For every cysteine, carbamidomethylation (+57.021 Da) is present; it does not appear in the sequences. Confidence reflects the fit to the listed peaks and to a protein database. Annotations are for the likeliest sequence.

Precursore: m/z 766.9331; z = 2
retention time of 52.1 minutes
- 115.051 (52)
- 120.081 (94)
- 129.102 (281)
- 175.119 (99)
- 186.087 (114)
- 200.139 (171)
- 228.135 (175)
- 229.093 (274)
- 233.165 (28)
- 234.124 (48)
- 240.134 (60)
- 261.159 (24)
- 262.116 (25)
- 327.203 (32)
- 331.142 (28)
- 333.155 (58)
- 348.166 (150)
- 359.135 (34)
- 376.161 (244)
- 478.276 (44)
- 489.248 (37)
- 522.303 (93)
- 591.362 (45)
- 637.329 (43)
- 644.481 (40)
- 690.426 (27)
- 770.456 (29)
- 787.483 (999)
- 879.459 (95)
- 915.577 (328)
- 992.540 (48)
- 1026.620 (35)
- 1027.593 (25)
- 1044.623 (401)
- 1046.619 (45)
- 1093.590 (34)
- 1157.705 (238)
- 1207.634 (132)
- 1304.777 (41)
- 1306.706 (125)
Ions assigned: 175.119 is y1+ +R; 478.276 is y4+ +GFV; 591.362 is y5+ +L; 690.426 is y6+ +V; 787.483 is y7+ +P; 915.577 is y8+ +K; 1044.623 is y9+ +E; 1157.705 is y10+ +L; 1304.777 is y11+ +F; 115.051 is b1+ +[+43.0058]-A; 229.093 is b2+ +N; 376.161 is b3+ +F; 489.248 is b4+ +L; 770.456 is y7-NH3+; 1027.593 is y9-NH3+; 359.135 is b3-NH3+; 348.166 is a3+; 233.165 is int(FL-CO); 261.159 is int(FL); 120.081 is immonium F
Possible sequences:
  [+43.0058]-ANFLEKPVLGFVR | 0.85
  anything else | 0.15
Elemental formula: C72H113N19O18; Precursor mass error: +0.4 ppm; Intensity explained: 66%; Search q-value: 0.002; From protein: Band 3 anion transport protein (Slc4a1, P04919); Measured neutral mass: 1531.852 Da; Order not shown by the fragments: G10-V12

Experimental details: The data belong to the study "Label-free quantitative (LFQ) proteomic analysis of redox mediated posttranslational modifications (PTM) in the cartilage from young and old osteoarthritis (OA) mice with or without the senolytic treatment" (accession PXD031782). Derived from Mus musculus. Sample details: strain: C57BL/6; material: knee joint cartilage; health: osteoarthritis (anterior cruciate ligament transection). The digest was prepared with trypsin. The mass spectrometer used for acquisition was Q Exactive HF.